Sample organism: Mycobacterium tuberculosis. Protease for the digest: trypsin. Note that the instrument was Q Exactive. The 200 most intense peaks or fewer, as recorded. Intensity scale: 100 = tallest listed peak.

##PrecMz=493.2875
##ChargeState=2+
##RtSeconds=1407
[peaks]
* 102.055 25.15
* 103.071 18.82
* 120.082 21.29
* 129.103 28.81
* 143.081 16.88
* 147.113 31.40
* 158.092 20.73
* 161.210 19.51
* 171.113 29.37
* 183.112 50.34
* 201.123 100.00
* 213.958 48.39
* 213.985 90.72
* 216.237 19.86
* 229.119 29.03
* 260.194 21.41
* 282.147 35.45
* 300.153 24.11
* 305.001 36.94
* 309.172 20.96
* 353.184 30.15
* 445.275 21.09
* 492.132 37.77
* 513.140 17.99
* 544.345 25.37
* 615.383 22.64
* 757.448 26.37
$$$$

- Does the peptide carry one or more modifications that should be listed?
  No modification to report.

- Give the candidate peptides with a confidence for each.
  EVAAAVANIK, 99%

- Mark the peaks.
  147.113	y1 +K
260.194	y2 +I
445.275	y4 +AN
544.345	y5 +V
615.383	y6 +A
757.448	y8 +AA
229.119	b2 +EV
300.153	b3 +A
129.103	y1-H2O
282.147	b3-H2O
353.184	b4-H2O
102.055	a1
201.123	a2
143.081	int(AA)
171.113	int(VA)

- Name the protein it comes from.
  Methionine synthase (metH, O33259), residues 307 to 316.